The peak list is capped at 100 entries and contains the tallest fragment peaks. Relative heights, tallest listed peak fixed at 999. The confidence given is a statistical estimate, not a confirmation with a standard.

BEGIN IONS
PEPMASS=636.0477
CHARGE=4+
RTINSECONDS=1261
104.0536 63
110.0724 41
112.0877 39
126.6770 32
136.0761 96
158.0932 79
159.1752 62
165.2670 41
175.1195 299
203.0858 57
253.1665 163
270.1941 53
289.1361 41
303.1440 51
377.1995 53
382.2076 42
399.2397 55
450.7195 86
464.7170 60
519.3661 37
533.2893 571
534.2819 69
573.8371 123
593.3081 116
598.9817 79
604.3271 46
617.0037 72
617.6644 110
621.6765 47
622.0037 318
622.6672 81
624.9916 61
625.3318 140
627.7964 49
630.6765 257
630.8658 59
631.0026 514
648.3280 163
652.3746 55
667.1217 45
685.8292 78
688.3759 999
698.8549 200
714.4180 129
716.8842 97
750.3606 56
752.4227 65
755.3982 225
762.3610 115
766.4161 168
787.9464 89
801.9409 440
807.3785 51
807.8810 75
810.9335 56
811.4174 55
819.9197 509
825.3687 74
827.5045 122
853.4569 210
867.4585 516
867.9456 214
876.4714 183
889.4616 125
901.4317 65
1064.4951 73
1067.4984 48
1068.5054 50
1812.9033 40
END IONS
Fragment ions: {"y7": 825.37, "y9 +EI": 1067.50, "y12++ +GFV": 685.83, "y13++ +E": 750.36, "y14++ +N": 807.38, "b8++": 464.72, "y11-H2O++": 648.33, "imm(M)": 104.05, "imm(H)": 110.07, "y14++ iso1": 807.88, "y9 iso1": 1068.51}
Putative peptide: SKHM[Oxidation]ADEINEGFVEIHPEDAEK
How sure: low, 60%
Could also be: none
Neutral mass: 2540.162 Da
Probably co-isolated: LREITTIYRNDGVAMR (3+, m/z 636.68): y1 175.12, b2 270.19, y3 377.20, y5 533.29, b6 714.42, y7 762.36, b7 827.50

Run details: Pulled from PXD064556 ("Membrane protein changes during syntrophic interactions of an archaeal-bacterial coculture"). Species listed for the study: Nitratidesulfovibrio vulgaris str. Hildenborough and Methanococcus maripaludis S2. Sample details: material: whole cells; medium: CCMA medium, anaerobic, 37 °C; time: stationary phase. The digest was prepared with trypsin. MS instrument: Orbitrap Exploris 480 | fragmentation: HCD.